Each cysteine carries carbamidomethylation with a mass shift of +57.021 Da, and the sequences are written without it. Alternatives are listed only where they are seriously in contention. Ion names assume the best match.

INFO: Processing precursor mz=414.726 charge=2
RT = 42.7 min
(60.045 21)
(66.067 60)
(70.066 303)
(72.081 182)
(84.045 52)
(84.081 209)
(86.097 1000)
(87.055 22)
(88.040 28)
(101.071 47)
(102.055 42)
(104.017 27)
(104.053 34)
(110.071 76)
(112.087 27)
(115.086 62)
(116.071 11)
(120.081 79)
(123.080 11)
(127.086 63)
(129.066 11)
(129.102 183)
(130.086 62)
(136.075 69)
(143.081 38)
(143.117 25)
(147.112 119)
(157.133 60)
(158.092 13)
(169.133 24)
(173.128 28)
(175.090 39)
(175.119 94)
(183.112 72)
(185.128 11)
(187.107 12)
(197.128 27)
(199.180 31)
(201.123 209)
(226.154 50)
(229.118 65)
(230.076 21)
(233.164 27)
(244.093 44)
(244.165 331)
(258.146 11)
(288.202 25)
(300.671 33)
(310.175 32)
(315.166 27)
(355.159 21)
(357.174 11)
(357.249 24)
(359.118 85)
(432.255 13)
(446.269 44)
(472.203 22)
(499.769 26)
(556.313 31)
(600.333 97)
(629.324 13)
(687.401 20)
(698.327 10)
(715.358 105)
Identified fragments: y1 +K (147.112); y2 +P (244.165); y3 +L (357.249); y5 +NE (600.333); y5++ (300.671); y6 +D (715.358); b2 +LD (229.118); b4 +NE (472.203); y1-H2O (129.102); y1-NH3 (130.086); y2-H2O (226.154); y6-NH3 (698.327); a2 (201.123); a3 (315.166); DN internal (230.076); NE internal (244.093); NEL internal (357.174); DNE internal (359.118); imm P (70.066); imm E-H2O (84.045); imm K-NH3 (84.081); imm L/I (86.097); imm N (87.055); imm D (88.040); imm E (102.055)
Peptide: LDNELPK
Estimated confidence: 0.98
Mods: none; Elemental formula: C36H61N9O13; Calculated mass: 827.4389 Da; Protein match: Transcriptional regulator Kaiso (Zbtb33, Q8BN78); Position in protein: 457-463; Residues the ladder does not order: N3-E4

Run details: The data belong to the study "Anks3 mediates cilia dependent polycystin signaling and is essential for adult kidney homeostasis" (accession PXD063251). Source organism: Mus musculus. The sample: strain: Pkd1 flox/flox; Pax8rtTA; TetOCre; material: primary kidney cell culture; extract: anti-Anks3 immunoprecipitate, 75 kDa gel band. Enzyme used for proteolysis: trypsin. Tandem mass spectra were obtained on Q Exactive Plus.